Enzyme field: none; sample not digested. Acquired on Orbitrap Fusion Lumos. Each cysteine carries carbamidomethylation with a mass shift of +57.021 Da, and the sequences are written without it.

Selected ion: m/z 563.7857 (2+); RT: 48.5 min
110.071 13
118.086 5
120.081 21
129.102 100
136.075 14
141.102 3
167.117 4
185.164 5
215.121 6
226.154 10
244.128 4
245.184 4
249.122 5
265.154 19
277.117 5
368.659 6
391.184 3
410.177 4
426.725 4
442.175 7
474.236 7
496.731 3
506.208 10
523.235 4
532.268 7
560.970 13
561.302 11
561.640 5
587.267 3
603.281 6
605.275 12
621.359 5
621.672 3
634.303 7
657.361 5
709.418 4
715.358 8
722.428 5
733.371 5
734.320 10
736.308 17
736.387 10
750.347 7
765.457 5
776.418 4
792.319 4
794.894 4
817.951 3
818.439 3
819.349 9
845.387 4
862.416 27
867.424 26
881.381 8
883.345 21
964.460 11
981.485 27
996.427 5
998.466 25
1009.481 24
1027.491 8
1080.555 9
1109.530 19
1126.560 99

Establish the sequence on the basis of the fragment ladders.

The precursor, m/z 563.7857 with charge state 2+, has neutral mass 1125.557 Da.

y ladder as read from the C-terminus, with water plus a proton (19.018) as the base:
y1 118.086: +99.068 = V
y2 265.154: +147.068 = F
y? 621.359: +356.205 = an open gap
y? 736.387: +115.028 = D
y? 867.424: +131.037 = M
y? 998.466: +131.042 = M
Step from the final y ion to the whole peptide (MH+): 128.10 = K

Beginning at a proton (1.007), read the b ions from the N-terminus:
b? 391.184: +390.177 = an open gap
b? 506.208: +115.024 = D
b? 634.303: +128.095 = K
b? 733.371: +99.068 = V
b? 862.416: +129.045 = E
b? 1009.481: +147.065 = F
Gap between the last b ion and the whole peptide (MH+, less water): 99.07 = V

Result: KMMDKVEFV, 1125.556 Da (calculated).

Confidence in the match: 99%
Fragment matches: 118.09 is y1 | 120.08 is F immonium | 265.15 is y2 | 391.18 is b3 | 474.24 is MDKV internal | 496.73 is b8-NH3^2+ | 506.21 is b4 | 621.36 is y5 | 634.30 is b5 | 715.36 is b6-H2O | 733.37 is b6 | 736.39 is y6 | 845.39 is b7-NH3 | 862.42 is b7 | 867.42 is y7 | 981.49 is a8 | 998.47 is y8 | 1009.48 is b8 | 1126.56 is parent